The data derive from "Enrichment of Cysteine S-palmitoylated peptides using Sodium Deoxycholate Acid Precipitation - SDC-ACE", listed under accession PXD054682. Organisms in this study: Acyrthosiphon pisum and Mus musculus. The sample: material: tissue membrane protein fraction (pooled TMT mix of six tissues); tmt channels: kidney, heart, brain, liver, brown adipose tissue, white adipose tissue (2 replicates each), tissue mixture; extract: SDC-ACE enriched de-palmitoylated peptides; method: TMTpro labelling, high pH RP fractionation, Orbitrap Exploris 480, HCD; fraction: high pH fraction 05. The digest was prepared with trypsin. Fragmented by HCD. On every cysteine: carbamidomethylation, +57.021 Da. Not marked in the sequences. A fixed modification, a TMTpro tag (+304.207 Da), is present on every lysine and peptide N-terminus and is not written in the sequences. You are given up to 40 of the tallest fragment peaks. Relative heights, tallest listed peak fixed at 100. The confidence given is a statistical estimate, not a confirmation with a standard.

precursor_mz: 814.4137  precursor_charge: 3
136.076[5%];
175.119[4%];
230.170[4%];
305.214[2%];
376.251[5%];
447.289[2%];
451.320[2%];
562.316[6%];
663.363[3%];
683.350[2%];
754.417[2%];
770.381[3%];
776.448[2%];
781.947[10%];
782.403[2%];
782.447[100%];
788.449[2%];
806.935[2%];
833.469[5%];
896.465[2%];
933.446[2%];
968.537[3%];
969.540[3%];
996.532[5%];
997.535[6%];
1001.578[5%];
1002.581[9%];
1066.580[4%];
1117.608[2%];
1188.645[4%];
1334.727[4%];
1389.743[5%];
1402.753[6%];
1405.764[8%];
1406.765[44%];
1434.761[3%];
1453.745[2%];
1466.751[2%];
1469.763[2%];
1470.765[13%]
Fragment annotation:
451.320 → y1
896.465 → y5
683.350 → b3
770.381 → b4
933.446 → b5
136.076 → imm Y
305.214 → intact tag
Best candidate: CAFSYQGSVQLDENSK, probability 90%
PTMs: only the fixed ones; Theoretical neutral mass: 2440.2190 Da; Error: +0.1 ppm; Share of listed intensity explained: 6%; Cleavages seen: 5 of 15; Protein match: Cytochrome P450 4A14 (Cyp4a14, O35728); Residues: 197-212; Organism: Mus musculus; Measured neutral mass: 2440.219 Da
Likely interfering peptide: AADTIGYPVM[Oxidation]IR/2 at m/z 813.95, with y1 175.119, b2 447.289, b3 562.316, b4 663.363, b5 776.448, b6 833.469, b7 996.532